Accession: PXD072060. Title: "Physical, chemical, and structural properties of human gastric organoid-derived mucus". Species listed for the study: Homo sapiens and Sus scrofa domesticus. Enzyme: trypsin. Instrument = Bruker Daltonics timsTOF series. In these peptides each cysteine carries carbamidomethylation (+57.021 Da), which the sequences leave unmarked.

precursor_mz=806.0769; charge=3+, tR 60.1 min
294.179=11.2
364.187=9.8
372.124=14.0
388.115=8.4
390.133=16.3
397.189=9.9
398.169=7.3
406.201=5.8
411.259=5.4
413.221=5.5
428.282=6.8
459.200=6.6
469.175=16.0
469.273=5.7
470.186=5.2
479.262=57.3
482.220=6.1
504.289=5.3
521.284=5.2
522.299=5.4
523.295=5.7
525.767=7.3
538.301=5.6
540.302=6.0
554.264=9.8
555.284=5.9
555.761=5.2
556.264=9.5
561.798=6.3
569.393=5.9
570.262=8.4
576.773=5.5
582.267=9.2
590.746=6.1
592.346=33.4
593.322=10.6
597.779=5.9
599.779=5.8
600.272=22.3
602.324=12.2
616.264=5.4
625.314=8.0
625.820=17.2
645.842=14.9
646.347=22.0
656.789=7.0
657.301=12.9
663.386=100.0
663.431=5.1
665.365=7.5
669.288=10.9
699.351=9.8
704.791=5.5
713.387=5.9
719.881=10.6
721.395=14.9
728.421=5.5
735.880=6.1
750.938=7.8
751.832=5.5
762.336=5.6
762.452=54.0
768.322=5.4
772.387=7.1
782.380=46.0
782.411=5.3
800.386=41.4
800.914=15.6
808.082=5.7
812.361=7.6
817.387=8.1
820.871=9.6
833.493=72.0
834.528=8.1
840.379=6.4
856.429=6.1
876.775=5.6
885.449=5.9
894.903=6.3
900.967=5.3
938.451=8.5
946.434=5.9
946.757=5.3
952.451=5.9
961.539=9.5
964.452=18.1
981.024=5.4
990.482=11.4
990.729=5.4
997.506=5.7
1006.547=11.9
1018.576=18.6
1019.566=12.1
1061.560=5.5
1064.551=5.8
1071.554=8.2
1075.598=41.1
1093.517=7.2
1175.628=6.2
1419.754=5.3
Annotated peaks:
y2	294.179
y4	479.262
y5	592.346
y6	663.386
y7	762.452
y8	833.493
y9	961.539
y10	1018.576
y11	1075.598
y11(2+)	538.301
y12(2+)	602.324
y13(2+)	645.842
y15(2+)	800.914
y17(2+)	900.967
b5	616.264
y6-NH3	646.347
y14-H2O	1419.754
y19-NH3(2+)	997.506
y20-H2O(2+)	1061.560
b3-H2O	388.115
parent-NH3(3+)	800.386
internal-SIY	364.187
internal-YFS	398.169
internal-PISI	411.259
internal-PISIYF	721.395
Leading candidate: EM[Oxidation]EPISIYFSQGGQAVAIGQFK [uncertain] / EMEP[Oxidation]ISIYFSQGGQAVAIGQFK [outside chance]
Localization is not certain.
Protein's organism: Homo sapiens | Neutral mass: 2415.209 Da